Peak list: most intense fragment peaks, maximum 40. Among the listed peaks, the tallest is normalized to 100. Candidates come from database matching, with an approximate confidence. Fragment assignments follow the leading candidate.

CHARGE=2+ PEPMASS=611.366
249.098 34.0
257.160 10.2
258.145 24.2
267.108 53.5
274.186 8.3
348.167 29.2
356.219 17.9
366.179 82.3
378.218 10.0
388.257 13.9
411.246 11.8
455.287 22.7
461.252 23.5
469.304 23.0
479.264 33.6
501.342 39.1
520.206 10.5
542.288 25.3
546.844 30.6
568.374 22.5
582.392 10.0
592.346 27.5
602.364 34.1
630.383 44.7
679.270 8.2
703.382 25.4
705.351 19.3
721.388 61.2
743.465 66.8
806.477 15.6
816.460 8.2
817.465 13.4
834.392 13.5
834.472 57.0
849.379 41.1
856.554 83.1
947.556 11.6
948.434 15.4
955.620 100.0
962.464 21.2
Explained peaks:
ion	m/z
y3	388.257
y4	501.342
y5	630.383
y6	743.465
y7	856.554
y8	955.620
y9^2	546.844
b2	267.108
b3	366.179
b4	479.264
b5	592.346
b6	721.388
b7	834.472
b8	947.556
y2-18	257.160
y2-17	258.145
y8-18^2	469.304
b2-18	249.098
b3-18	348.167
b4-18	461.252
b6-18	703.382
b7-18	816.460
a7	806.477
prec-18^2	602.364
internal LIE	356.219
internal VLIE	455.287
Peptide: EHVLIELIQK
ID confidence: firm
Mods: none
Monoisotopic mass: 1220.7129 Da
Intensity explained: 81%
Bonds covered: 8 of 9
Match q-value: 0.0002
Order not shown by the fragments: Q9-K10

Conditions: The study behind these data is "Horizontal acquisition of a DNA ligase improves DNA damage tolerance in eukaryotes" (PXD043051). Species sampled: Adineta vaga. Recorded for this sample: material: whole animal soluble protein extract. Enzyme used for proteolysis: trypsin. What were the spectra measured on? timsTOF Pro.